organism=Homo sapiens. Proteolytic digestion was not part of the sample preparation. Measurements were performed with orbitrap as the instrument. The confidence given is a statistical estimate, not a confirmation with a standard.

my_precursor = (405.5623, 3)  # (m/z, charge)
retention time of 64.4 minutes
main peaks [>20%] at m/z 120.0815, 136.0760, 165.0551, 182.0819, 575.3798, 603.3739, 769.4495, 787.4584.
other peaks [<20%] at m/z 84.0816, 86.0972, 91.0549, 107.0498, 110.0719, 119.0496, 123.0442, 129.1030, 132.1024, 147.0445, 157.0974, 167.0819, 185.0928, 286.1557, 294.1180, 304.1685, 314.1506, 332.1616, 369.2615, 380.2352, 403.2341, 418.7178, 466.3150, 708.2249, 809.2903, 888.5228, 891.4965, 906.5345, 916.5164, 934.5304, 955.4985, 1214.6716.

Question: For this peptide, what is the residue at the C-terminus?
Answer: It is tyrosine (Y).

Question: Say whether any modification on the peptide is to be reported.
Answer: No, none to report.

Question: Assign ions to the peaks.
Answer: [(182.08, "y1"), (369.26, "b3"), (466.32, "b4"), (603.37, "b5"), (787.46, "b7"), (934.53, "b8"), (769.45, "b7-H2O"), (916.52, "b8-H2O"), (575.38, "a5"), (906.53, "a8"), (1214.67, "p"), (157.10, "internal-PS-CO"), (167.08, "internal-PS-H2O"), (185.09, "internal-PS"), (314.15, "internal-PSF-H2O"), (332.16, "internal-PSF"), (86.10, "imm L/I"), (110.07, "imm H"), (120.08, "imm F"), (136.08, "imm Y")]

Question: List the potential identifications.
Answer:
#1 RVLPHPSFVY, probability 0.99

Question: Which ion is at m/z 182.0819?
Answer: That peak, m/z 182.0819, is y1: the last residue (Y), charge 1+.

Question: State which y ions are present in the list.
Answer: y1.

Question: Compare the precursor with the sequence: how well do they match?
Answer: +3.5 ppm, based on a calculated m/z of 405.5609.

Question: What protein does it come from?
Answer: Jouberin (AHI1, Q8N157), residues 692 to 701.